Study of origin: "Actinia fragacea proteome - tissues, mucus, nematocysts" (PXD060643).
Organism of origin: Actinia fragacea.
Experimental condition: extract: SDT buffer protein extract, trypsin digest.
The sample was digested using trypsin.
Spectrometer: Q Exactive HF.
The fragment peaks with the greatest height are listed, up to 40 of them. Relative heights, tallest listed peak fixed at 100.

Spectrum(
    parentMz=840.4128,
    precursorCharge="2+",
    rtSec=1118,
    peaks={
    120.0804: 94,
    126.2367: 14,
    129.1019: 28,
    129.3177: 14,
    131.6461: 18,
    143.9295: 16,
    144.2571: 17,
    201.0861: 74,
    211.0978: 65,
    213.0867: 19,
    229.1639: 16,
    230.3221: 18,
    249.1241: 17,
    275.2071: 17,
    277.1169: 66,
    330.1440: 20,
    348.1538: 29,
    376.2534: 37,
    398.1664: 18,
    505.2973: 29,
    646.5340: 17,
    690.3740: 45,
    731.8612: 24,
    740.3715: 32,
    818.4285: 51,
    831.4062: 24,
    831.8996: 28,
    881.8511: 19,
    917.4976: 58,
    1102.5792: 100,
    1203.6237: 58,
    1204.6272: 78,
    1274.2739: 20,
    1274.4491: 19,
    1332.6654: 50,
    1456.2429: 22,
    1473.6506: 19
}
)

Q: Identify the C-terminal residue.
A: Residue: lysine (K).

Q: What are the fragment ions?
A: 1102.5792 y10, 120.0804 immonium F, 1204.6272 y11+i, 201.0861 b2, 277.1169 int. FE, 917.4976 y8, 1203.6237 y11, 818.4285 y7, 1332.6654 y12, 690.3740 y6, 376.2534 y3, 740.3715 y13(2+), 505.2973 y4, 348.1538 b3, 831.8996 p-NH3(2+), 129.1019 y1-H2O, 831.4062 p-H2O(2+), 731.8612 y13-NH3(2+), 330.1440 b3-H2O, 249.1241 int. FE-CO, 275.2071 y2

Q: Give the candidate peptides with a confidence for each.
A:
1. EAFETGQVQNAETKK | secure, 99%